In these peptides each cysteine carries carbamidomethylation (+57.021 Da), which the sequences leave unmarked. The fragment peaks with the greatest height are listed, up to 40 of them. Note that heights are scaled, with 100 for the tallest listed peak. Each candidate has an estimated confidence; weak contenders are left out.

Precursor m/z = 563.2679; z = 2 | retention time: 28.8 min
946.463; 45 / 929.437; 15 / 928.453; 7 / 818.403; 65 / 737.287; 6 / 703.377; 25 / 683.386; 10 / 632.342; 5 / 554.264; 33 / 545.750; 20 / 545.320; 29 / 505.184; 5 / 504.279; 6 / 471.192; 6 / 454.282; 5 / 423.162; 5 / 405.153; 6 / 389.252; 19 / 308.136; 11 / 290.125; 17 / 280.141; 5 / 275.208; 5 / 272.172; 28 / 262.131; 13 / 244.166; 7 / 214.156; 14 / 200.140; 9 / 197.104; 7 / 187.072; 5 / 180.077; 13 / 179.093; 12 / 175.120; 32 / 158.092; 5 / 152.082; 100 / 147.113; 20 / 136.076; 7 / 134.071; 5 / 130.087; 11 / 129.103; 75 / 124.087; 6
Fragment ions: 175.120 y1, 389.252 y3, 504.279 y4, 632.342 y5, 703.377 y6, 818.403 y7, 946.463 y8, 180.077 b1, 308.136 b2, 423.162 b3, 737.287 b6, 158.092 y1-NH3, 928.453 y8-H2O, 929.437 y8-NH3, 290.125 b2-H2O, 405.153 b3-H2O, 152.082 a1, 280.141 a2, 554.264 p-H2O++, 187.072 int. DA
Candidate: [+42.0106]-HQDAQDTIR - 0.90
Modified residues: acetylation on the N-terminus
Molecular formula: C45H72N16O18
Monoisotopic mass: 1124.5210 Da
Precursor error: +0.2 ppm
Species: Bombyx mori
Precursor neutral mass: 1124.521 Da
Order not shown by the fragments: T7-I8

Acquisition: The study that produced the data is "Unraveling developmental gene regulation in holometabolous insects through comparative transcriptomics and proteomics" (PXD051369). Origin (species): Bombyx mori. Experimental condition: material: whole animal; time: pupa, day 3 post-pupation; stage: pupa. Digest: trypsin. Spectra from Orbitrap Exploris 480, fragmentation method HCD.